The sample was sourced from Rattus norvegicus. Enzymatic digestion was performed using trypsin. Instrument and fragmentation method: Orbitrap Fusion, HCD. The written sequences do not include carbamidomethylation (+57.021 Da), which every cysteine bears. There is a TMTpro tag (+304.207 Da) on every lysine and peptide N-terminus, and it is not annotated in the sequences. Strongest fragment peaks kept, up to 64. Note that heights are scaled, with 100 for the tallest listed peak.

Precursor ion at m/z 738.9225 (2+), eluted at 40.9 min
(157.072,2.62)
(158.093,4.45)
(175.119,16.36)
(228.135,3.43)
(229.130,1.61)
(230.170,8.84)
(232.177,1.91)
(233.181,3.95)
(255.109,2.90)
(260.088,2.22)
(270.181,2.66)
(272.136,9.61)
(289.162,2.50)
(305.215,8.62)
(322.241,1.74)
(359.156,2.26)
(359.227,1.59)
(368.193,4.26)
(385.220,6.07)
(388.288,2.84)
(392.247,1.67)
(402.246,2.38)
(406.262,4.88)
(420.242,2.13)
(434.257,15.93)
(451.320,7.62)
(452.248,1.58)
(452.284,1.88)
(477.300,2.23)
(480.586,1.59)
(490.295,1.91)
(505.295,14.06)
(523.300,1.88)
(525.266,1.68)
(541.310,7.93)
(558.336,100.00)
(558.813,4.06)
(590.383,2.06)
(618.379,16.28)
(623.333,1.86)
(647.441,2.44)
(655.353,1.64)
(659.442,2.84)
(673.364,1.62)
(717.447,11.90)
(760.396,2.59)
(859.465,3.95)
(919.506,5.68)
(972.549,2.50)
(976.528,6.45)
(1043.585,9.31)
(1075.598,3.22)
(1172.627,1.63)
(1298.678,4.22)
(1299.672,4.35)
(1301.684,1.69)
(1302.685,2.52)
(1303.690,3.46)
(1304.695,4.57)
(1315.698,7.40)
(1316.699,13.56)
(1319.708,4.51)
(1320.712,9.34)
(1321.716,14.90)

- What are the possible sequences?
  EALVSDGVLNR [very high, 99%]

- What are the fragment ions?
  [(158.093, "y1-NH3"), (175.119, "y1"), (228.135, "internal LN"), (260.088, "internal SDG"), (270.181, "internal GVL"), (272.136, "y2-NH3"), (289.162, "y2"), (305.215, "tag ion"), (359.156, "internal VSDG"), (385.220, "y3-NH3"), (402.246, "y3"), (406.262, "a1"), (434.257, "b1"), (477.300, "a2"), (505.295, "b2"), (541.310, "y5-NH3"), (558.336, "y5"), (590.383, "a3"), (618.379, "b3"), (655.353, "y6-H2O"), (673.364, "y6"), (717.447, "b4"), (760.396, "y7"), (859.465, "y8"), (919.506, "b6"), (972.549, "y9"), (976.528, "b7"), (1043.585, "y10"), (1075.598, "b8")]

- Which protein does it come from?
  Intraflagellar transport 52 (Ift52, D4A5T7), residues 145 to 155.

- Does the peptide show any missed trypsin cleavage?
  None present.

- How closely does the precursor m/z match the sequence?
  A theoretical m/z of 738.9207 puts the error at +2.4 ppm.